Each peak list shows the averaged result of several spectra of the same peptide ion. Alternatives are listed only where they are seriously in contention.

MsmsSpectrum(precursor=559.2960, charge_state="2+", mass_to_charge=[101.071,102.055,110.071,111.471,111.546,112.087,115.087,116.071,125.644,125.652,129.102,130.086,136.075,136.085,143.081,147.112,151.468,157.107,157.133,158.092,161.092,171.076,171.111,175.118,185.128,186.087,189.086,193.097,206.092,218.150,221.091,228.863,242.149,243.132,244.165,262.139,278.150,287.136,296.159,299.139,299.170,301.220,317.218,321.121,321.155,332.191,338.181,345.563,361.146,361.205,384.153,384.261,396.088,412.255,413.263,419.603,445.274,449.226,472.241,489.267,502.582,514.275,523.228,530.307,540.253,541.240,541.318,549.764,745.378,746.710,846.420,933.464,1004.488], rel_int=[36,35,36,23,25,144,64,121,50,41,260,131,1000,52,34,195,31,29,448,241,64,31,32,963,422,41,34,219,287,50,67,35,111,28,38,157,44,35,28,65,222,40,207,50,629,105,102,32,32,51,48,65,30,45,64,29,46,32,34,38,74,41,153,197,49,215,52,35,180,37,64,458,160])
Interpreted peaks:
101.071: Imm-Q
129.102: y1-H2O
130.086: y1-NH3
147.112: y1
157.133: a2
185.128: b2
244.165: a3
262.139: y2
287.136: internal TGQ
299.170: internal AQV
361.205: y3
472.241: y4-NH3
489.267: y4
745.378: y7
846.420: y8
933.464: y9
1004.488: y10
Top candidate: IASTGQAQVDK - very high, 99%
Modified residues: none
Chemical formula: C46H80N14O18
Monoisotopic mass: 1116.5775 Da
Protein: PTS system trehalose-specific EIIBC component (treB, P36672)
Protein positions: 80-90
Order not fixed by the main ion series: G5-A7

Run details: Taxonomy: Escherichia coli. Fragmentation technique: HCD.